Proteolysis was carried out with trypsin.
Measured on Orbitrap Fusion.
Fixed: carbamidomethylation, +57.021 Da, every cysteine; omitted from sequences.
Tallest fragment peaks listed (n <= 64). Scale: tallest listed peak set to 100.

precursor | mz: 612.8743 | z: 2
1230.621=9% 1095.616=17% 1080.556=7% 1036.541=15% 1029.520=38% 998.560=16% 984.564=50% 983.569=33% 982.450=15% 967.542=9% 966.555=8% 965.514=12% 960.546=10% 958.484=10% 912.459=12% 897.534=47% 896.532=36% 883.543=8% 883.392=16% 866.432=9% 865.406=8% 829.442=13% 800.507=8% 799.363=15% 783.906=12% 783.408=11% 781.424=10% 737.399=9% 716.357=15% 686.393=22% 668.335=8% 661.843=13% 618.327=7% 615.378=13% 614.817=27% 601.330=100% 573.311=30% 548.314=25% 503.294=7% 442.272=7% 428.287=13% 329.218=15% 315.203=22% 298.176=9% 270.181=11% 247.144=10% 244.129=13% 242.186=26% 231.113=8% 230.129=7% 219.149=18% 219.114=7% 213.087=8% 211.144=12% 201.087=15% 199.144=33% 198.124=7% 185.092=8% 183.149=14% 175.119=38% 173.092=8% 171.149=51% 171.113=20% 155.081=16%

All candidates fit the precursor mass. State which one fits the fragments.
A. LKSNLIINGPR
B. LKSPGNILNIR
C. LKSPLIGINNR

The answer is LKSPLIGINNR, option C.

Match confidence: confident, 99%
Fragment ions: [(175.119, "y(1)"), (573.311, "y(5)"), (686.393, "y(6)"), (896.532, "y(8)"), (983.569, "y(9)"), (242.186, "b(2)"), (329.218, "b(3)"), (270.181, "b(5)++")]